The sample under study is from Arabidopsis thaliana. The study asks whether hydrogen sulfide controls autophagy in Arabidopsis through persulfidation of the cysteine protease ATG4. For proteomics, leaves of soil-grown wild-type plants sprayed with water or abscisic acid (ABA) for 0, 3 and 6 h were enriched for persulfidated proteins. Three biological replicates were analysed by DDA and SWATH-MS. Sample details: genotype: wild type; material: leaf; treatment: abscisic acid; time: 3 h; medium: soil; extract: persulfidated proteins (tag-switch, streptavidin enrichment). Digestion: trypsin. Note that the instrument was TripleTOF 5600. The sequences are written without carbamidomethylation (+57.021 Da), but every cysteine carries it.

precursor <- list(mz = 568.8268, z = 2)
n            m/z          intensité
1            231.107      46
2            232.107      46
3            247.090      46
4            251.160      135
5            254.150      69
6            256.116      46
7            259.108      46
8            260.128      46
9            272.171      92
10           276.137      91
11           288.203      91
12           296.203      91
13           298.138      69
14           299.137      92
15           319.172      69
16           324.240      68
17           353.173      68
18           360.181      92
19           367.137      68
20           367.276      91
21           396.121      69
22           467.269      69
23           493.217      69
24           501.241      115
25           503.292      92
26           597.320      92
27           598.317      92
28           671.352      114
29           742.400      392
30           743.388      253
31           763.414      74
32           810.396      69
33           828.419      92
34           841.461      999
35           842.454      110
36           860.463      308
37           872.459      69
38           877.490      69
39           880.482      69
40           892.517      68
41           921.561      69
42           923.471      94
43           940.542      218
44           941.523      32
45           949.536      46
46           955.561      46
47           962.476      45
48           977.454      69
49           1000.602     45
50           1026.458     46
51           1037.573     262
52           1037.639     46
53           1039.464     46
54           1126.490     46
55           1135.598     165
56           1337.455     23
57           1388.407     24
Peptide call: VPVVAAYVYR [0.99]
PTMs: none; Intensity explained: 34%; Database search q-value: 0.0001; Precursor neutral mass: 1135.639 Da
Ions assigned:
841.461: y7
742.400: y6
1037.573: y9
940.542: y8
671.352: y5
296.203: b3